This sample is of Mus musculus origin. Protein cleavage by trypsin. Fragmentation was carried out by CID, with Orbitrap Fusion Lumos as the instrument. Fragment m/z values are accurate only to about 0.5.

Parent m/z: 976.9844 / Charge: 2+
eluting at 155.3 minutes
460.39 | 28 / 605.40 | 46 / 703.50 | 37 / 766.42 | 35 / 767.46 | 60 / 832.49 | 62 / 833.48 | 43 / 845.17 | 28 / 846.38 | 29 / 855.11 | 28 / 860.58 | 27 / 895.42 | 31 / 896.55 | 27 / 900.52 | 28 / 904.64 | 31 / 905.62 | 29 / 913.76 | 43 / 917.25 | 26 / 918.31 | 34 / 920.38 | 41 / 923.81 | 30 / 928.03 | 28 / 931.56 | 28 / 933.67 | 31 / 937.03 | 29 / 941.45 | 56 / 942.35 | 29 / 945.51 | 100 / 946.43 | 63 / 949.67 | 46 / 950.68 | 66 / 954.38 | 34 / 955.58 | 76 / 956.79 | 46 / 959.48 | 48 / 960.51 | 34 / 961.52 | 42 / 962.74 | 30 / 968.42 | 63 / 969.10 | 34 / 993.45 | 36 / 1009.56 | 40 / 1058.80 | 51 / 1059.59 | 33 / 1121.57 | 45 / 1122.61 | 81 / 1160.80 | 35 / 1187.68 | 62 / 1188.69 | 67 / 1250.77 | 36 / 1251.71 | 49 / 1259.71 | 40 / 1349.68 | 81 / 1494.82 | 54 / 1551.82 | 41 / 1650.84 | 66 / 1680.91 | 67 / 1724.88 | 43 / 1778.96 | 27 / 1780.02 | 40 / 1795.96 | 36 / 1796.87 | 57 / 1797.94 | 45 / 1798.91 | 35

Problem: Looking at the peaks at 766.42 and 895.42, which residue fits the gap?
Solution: They sit 129.00 apart, and that matches glutamate (E) (residue mass 129.04).

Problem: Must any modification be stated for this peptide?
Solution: Yes, the peptide bears a TMT 6/10/11-plex tag on the N-terminus.

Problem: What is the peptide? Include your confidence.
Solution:
1. [+229.1629]-TENEELLEAYEEVR [0.99]

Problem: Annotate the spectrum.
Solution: 945.51 is b6 | 946.43 is b6 isotope | 968.42 is prec-18^2 | 832.49 is b5 | 1187.68 is b8 | 1121.57 is y9 | 703.50 is b4 | 1250.77 is y10 | 766.42 is y6 | 895.42 is y7 | 460.39 is b2 | 1778.96 is b13

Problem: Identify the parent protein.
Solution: Thyroid hormone receptor interactor 11 (Trip11, B2RY51), residues 677 to 690.